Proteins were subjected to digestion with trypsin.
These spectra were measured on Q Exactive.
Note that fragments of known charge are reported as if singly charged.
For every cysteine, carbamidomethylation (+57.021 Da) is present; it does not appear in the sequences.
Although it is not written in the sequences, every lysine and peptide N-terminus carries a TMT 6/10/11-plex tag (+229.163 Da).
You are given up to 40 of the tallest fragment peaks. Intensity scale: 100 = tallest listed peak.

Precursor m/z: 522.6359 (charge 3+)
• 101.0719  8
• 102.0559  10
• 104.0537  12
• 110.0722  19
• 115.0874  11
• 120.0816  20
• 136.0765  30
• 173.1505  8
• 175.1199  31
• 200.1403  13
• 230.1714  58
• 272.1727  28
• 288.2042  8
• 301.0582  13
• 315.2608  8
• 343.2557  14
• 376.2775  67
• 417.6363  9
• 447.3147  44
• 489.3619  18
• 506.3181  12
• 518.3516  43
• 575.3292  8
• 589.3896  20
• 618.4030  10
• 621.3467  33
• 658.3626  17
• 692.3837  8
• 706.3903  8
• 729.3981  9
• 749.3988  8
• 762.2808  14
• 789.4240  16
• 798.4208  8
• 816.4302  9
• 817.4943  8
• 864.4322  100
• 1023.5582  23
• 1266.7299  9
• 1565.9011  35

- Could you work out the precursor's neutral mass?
  The expression (m/z − 1.00728) × 3 evaluates to 1564.886 Da.

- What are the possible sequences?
  LYDAGDLAAAK (confidence 99%)

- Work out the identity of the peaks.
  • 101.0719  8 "?"
• 102.0559  10 "?"
• 104.0537  12 "?"
• 110.0722  19 "?"
• 115.0874  11 "?"
• 120.0816  20 "?"
• 136.0765  30 "Y immonium"
• 173.1505  8 "?"
• 175.1199  31 "?"
• 200.1403  13 "?"
• 230.1714  58 "intact tag"
• 272.1727  28 "?"
• 288.2042  8 "?"
• 301.0582  13 "?"
• 315.2608  8 "a1+"
• 343.2557  14 "b1+"
• 376.2775  67 "y1+"
• 417.6363  9 "?"
• 447.3147  44 "y2+"
• 489.3619  18 "?"
• 506.3181  12 "b2+"
• 518.3516  43 "y3+"
• 575.3292  8 "?"
• 589.3896  20 "y4+"
• 618.4030  10 "?"
• 621.3467  33 "b3+"
• 658.3626  17 "?"
• 692.3837  8 "b4+"
• 706.3903  8 "?"
• 729.3981  9 "?"
• 749.3988  8 "b5+"
• 762.2808  14 "?"
• 789.4240  16 "?"
• 798.4208  8 "?"
• 816.4302  9 "?"
• 817.4943  8 "y6+"
• 864.4322  100 "b6+"
• 1023.5582  23 "?"
• 1266.7299  9 "?"
• 1565.9011  35 "precursor+"

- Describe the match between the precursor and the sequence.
  The mass error is -0.5 ppm, as the calculated m/z is 522.6362.

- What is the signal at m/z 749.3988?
  For m/z 749.3988, the assignment is b5+: the first 5 residues (LYDAG), charge 1+.

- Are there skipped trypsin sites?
  There are none.

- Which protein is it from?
  Ancillary SecYEG translocon subunit (H16_A2362, Q0K964), residues 100 to 110.